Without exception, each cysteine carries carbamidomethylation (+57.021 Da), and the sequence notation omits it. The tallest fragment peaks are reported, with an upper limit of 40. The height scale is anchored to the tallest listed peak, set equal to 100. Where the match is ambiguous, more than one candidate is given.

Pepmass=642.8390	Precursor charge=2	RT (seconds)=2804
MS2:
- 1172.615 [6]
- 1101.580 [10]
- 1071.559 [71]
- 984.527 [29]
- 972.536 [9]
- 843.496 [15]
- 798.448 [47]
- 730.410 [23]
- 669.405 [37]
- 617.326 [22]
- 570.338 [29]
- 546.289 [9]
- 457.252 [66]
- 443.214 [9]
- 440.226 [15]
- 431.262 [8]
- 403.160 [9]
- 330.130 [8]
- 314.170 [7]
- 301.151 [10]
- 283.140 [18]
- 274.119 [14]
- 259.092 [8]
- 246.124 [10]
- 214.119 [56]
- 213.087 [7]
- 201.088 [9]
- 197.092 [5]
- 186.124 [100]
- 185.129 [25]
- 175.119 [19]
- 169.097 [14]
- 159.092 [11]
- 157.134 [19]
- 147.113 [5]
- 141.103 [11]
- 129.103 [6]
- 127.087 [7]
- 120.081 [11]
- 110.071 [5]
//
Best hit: NVSWEVLPGQR, 99%
Modifications: none; Theoretical neutral mass: 1283.6622 Da; Error: +0.9 ppm; Matched intensity: 68%; Protein: ABC transporter ATP-binding protein (FRAAL5692, Q0RDZ2); Location: 44-54
Annotated peaks:
159.092,imm W
175.119,y_1
186.124,a_2
197.092,b_2-NH3
214.119,b_2
246.124,SW-CO internal
274.119,SW internal
283.140,b_3-H2O
301.151,b_3
403.160,SWE internal
440.226,y_4-NH3
457.252,y_4
570.338,y_5
669.405,y_6
798.448,y_7
984.527,y_8
1071.559,y_9
Apparently also in the isolation window: IAEELLADAAAAK, charge 2, m/z 643.35; its peaks: y_1 147.113, b_2 185.129, b_3 314.170, y_5 431.262, b_4 443.214, y_6 546.289, y_7 617.326, y_8 730.410, y_9 843.496, y_10 972.536, y_11 1101.580, y_12 1172.615

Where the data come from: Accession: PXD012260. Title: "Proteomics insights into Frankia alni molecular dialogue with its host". Sample species: Frankia alni ACN14a. Sample details: strain: ACN14a. Enzyme used for proteolysis: trypsin. The instrument used was Q Exactive.